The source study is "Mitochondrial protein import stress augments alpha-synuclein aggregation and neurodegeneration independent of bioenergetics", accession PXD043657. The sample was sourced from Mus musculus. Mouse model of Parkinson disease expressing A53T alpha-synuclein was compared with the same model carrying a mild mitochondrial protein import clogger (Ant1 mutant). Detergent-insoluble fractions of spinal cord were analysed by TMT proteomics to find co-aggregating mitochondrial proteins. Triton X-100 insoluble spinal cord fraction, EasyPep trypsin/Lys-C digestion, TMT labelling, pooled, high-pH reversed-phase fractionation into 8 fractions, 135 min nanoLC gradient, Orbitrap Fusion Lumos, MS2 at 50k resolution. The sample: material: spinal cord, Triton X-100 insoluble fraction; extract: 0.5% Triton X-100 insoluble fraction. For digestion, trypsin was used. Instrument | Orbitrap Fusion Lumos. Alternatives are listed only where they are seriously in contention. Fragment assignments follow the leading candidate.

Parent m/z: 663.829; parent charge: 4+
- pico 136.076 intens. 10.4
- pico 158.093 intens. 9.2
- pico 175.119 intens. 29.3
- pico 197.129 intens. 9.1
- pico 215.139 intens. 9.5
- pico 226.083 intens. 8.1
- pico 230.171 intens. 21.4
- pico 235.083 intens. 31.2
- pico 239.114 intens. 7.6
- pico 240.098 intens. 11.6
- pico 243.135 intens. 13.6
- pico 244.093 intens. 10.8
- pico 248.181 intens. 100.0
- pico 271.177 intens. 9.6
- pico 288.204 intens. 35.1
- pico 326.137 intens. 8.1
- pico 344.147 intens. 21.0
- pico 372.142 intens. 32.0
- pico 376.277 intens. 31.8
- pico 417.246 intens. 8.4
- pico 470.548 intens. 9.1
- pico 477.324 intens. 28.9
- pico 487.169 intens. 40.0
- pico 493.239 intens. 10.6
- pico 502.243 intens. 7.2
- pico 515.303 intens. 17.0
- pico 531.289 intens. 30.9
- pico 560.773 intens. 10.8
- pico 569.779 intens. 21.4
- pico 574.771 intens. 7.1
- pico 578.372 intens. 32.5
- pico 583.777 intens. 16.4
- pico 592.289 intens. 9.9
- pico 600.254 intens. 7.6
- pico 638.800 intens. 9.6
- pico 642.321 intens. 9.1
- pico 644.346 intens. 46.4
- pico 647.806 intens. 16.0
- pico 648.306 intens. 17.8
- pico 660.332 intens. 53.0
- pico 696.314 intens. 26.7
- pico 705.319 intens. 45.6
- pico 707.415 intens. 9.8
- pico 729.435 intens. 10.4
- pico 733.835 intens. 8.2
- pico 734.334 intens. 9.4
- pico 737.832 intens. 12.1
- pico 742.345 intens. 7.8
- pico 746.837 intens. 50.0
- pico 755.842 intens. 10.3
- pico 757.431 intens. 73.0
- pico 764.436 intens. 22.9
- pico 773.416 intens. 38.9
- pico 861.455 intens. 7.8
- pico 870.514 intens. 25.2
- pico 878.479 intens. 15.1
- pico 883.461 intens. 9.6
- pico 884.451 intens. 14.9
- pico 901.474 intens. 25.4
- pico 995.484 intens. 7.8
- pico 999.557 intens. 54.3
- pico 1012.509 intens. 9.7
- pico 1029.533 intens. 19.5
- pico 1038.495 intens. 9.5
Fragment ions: {"175.119": "y1 +R", "288.204": "y2 +L", "417.246": "y3 +E", "531.289": "y4 +N", "660.332": "y5 +E", "773.416": "y6 +L", "901.474": "y7 +Q", "1029.533": "y8 +Q", "502.243": "b7^2", "583.777": "b8^2 +Y", "647.806": "b9^2 +Q", "705.319": "b10^2 +D", "470.548": "b10^3", "755.842": "b11^2 +T", "158.093": "y1-NH3", "271.177": "y2-NH3", "642.321": "y5-H2O", "883.461": "y7-H2O", "884.451": "y7-NH3", "1012.509": "y8-NH3", "493.239": "b7-H2O^2", "574.771": "b8-H2O^2", "638.800": "b9-H2O^2", "696.314": "b10-H2O^2", "746.837": "b11-H2O^2", "136.076": "Imm-Y", "230.171": "whole tag", "648.306": "b9^2 M+1"}
ID: [+229.1629]-HN[-17.0265]HDLSSYQDTIQQLENELR - 0.60 or [+229.1629]-HNHDLSSYQ[-17.0265]DTIQQLENELR - 0.05
The doubt is over which residue is modified.
Precursor neutral mass: 2651.287 Da